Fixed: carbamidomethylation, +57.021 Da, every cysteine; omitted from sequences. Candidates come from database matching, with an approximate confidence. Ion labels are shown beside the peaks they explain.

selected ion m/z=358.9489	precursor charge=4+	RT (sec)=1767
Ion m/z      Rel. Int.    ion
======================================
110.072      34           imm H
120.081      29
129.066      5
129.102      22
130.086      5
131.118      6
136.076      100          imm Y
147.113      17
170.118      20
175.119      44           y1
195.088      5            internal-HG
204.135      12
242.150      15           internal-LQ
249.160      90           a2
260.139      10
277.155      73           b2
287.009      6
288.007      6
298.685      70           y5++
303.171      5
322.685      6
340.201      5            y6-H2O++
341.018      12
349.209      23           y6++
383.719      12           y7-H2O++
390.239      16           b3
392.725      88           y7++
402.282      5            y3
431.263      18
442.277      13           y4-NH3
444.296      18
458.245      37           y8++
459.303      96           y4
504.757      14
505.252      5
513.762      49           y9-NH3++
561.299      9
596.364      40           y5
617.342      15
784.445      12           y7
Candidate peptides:
#1 LYLQMSTHGKVR (0.99)
Modifications: none | Calculated monoisotopic mass: 1431.7657 Da | Precursor error: +0.6 ppm | Backbone bonds with an ion: 9 of 11 | From protein: Cartilage acidic protein 1 (CRTAC1, Q9NQ79)

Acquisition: The analysed material came from Homo sapiens. The sample was digested using trypsin. For these spectra the fragmentation method was HCD.